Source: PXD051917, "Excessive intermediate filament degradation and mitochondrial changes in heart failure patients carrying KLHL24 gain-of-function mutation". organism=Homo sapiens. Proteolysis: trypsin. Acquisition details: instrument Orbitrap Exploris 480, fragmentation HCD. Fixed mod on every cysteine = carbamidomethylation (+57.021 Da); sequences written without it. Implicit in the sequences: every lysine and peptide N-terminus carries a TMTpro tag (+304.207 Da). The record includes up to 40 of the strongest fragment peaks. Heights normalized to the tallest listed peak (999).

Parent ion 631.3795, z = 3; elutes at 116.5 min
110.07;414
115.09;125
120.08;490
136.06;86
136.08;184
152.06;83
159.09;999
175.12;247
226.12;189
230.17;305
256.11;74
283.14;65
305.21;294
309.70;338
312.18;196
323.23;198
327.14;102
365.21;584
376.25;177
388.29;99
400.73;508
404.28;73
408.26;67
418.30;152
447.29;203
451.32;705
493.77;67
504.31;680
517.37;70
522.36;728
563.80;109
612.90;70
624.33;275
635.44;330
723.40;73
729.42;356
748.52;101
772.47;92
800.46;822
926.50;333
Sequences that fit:
#1 AAGPQAWSALLAK (prob. 0.99)
Precursor error: -0.5 ppm; Intensity explained: 52%; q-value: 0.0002; Protein match: Isoform 2 of Diacylglycerol kinase zeta (DGKZ, Q13574-1); Protein positions: 232-244; Taxon: Homo sapiens; Measured neutral mass: 1891.117 Da; Order taken from the database: P4-Q5, W7-A9
Annotated peaks: 451.32 (y1); 522.36 (y2); 635.44 (y3); 748.52 (y4); 376.25 (b1); 447.29 (b2); 504.31 (b3); 729.42 (b5); 800.46 (b6); 772.47 (a6); 226.12 (internal PQ); 283.14 (internal GPQ); 159.09 (Imm-W); 305.21 (intact tag)